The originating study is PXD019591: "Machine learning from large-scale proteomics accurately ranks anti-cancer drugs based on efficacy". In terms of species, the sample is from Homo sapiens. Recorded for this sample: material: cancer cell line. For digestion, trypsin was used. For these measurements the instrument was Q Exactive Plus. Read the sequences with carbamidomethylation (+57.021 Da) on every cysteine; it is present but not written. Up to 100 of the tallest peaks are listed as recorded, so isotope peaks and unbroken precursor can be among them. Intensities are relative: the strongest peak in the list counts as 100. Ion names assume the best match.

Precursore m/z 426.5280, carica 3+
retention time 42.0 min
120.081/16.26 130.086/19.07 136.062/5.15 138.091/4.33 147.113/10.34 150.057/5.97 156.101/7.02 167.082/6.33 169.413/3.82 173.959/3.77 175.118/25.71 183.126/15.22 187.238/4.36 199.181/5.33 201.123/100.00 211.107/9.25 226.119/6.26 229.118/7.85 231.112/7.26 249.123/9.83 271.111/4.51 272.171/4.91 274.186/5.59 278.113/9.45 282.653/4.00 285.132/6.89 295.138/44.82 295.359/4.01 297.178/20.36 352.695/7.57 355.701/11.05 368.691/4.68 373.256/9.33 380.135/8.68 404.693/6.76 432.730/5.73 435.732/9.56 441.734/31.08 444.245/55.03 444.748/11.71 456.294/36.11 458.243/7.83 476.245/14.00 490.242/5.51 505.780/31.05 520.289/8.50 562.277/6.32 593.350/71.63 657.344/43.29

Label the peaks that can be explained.
y1 +R at 175.12, y2 +V at 274.19, y3 +V at 373.26, y4 +M[Oxidation] at 520.29, y5 +H at 657.34, y7^2+ +PQ at 441.73, b2 +DL at 229.12, y4-CH4SO at 456.29, y5-CH4SO at 593.35, y8-H3PO4^2+ at 476.25, b2-H2O at 211.11, a2 at 201.12

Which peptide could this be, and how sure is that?
1. DLS[Phospho]PQHM[Oxidation]VVR: firm, 99%

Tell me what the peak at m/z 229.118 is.
The ion b2 accounts for m/z 229.118: the first 2 residues (DL), charge 1+.